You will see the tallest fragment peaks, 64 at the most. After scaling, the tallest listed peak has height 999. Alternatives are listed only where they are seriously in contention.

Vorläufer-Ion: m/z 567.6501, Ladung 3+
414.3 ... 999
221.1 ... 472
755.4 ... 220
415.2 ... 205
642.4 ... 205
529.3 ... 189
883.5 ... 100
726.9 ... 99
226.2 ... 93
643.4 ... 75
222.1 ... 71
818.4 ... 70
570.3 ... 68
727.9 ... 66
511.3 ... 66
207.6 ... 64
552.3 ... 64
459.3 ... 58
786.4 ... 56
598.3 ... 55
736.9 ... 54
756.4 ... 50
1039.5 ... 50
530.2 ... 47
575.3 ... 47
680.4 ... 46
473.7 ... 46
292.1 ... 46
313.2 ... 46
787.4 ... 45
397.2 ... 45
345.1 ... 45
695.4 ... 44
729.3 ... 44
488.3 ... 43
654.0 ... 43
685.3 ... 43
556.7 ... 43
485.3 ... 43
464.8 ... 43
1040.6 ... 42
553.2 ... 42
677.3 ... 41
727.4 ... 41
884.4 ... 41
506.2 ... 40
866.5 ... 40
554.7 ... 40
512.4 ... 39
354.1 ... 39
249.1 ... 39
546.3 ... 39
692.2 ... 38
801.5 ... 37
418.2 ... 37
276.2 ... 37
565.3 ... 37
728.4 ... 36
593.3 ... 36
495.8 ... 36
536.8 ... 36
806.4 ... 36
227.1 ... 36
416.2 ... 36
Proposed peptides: {"TFKESPKQILDPAAR": 0.99}
Molecular formula: C76H125N21O23 | Error: +1.6 ppm | Bonds covered: 8 of 14 | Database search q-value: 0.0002 | From protein: Proliferation marker protein Ki-67 (MKI67, P46013) | Protein's organism: Homo sapiens | Measured neutral mass: 1699.928 Da | Order not shown by the fragments: T1-F2, K3-E4, P6-K7, P12-R15
Peaks accounted for:
414.3: y4+
529.3: y5+
642.4: y6+
755.4: y7+
883.5: y8+
726.9: y13++
249.1: b2+
506.2: b4+
593.3: b5+
818.4: b7+
511.3: y5-H2O+
488.3: b4-H2O+
575.3: b5-H2O+
221.1: a2+
415.2: y4+ M+1
643.4: y6+ M+1
756.4: y7+ M+1
884.4: y8+ M+1

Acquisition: Species sampled: Homo sapiens. Sample conditions: strain: HEK293A; material: cells; genotype: co-transfected NTD-RRP1B and CTD-PP1g split TurboID; treatment: biotin labeling; time: 4 h biotin labeling; extract: streptavidin affinity purification, on-bead digestion. Proteins were digested with trypsin. The measurements used LTQ Orbitrap as the mass spectrometer and HCD for fragmentation. Fragment masses are of low resolution, good to about 0.5 m/z.